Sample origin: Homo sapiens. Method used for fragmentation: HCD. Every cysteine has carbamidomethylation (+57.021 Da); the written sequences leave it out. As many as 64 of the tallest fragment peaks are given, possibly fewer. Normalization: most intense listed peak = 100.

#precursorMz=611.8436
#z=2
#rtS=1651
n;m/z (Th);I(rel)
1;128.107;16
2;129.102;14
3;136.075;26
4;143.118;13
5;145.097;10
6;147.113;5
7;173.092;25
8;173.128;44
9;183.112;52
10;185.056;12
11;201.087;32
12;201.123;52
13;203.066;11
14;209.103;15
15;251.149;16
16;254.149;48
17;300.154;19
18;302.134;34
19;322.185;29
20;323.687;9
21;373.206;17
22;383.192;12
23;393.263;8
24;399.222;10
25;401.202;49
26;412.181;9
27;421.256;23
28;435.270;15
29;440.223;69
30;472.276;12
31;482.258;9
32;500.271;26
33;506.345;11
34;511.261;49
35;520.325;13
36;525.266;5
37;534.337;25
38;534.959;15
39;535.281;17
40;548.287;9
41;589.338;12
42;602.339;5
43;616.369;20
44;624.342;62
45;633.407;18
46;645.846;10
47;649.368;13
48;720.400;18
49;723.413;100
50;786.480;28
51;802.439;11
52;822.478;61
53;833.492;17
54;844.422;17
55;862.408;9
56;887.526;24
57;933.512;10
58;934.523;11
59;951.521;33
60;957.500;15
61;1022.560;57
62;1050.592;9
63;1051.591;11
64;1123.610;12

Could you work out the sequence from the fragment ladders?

Precursor (2+) at m/z 611.8436: neutral mass 1221.673 Da.

Reading from the C-terminal end, the y series starts at water plus a proton (19.018):
y(n) 440.223: +421.205 = a gap, not read here
y(n) 511.261: +71.038 = A
y(n) 624.342: +113.081 = L/I
y(n) 723.413: +99.071 = V
y(n) 822.478: +99.065 = V
y(n) 951.521: +129.043 = E
y(n) 1022.560: +71.039 = A
y(n) 1123.610: +101.050 = T
What remains between the final y ion and the whole peptide (MH+)? 99.07 = V

The b ions, taken from the N-terminus, build up from a proton (1.007):
b2 201.123: +200.116 = a mass that would fit L/I + S, or T + V
b4 401.202: +200.079 = a mass that would fit A + E
b5 500.271: +99.069 = V

Sequence with mass gaps: VTAEVVLA{421.205}. Leu and Ile weigh the same, so both are written L.

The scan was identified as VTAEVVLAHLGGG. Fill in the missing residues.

- HLGGG: calculated 421.207, observed 421.205
The whole peptide comes to 1221.672 Da, against 1221.673 measured.

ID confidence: firm
Labelled peaks:
ion	m/z
int(TA-CO)	145.097
int(TA)	173.092
a2	173.128
b2-H2O	183.112
int(AE)	201.087
b2	201.123
int(AH)	209.103
int(HL)	251.149
b3-H2O	254.149
int(AEV)	300.154
int(TAE)	302.134
int(LAH)	322.185
a4	373.206
b4-H2O	383.192
int(AEVV)	399.222
b4	401.202
int(VLAH)	421.256
int(LAHL)	435.270
y5	440.223
a5	472.276
b5-H2O	482.258
b5	500.271
y6	511.261
y7	624.342
y8	723.413
y9	822.478
y10-H2O	933.512
y10-H2O isotope	934.523
y10	951.521
y11	1022.560
y12	1123.610